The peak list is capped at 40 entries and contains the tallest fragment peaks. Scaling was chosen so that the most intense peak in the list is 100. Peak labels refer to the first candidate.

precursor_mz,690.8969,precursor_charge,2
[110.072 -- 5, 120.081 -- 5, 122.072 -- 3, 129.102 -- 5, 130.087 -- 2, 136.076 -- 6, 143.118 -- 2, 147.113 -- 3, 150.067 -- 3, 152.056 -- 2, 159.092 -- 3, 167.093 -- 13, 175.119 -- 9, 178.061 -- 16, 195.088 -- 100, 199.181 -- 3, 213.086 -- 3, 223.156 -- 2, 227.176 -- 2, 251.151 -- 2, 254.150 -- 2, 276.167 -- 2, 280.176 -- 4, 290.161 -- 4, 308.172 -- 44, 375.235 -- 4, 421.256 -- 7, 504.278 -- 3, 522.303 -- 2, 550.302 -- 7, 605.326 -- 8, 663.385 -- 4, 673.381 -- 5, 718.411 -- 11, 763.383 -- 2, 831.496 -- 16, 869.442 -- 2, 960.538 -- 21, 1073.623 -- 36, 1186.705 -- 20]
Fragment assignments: 175.12 (y(1) +R) | 276.17 (y(2) +T) | 375.24 (y(3) +V) | 504.28 (y(4) +E) | 605.33 (y(5) +T) | 718.41 (y(6) +L) | 831.50 (y(7) +L) | 960.54 (y(8) +E) | 1073.62 (y(9) +L) | 1186.71 (y(10) +I) | 195.09 (b(2) +GH) | 308.17 (b(3) +I) | 421.26 (b(4) +L) | 550.30 (b(5) +E) | 663.39 (b(6) +L) | 290.16 (b(3)-H2O) | 167.09 (a(2)) | 280.18 (a(3)) | 522.30 (a(5)) | 199.18 (int(IL-CO)) | 223.16 (int(HI-CO)) | 227.18 (int(IL)) | 251.15 (int(HI)) | 110.07 (imm H)
Best hit: GHILELLTEVTR (prob. 0.99)
Molecular formula: C61H105N17O19 | Intensity explained: 83%

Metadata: The protease here was trypsin. What were the spectra measured on? Q Exactive HF-X.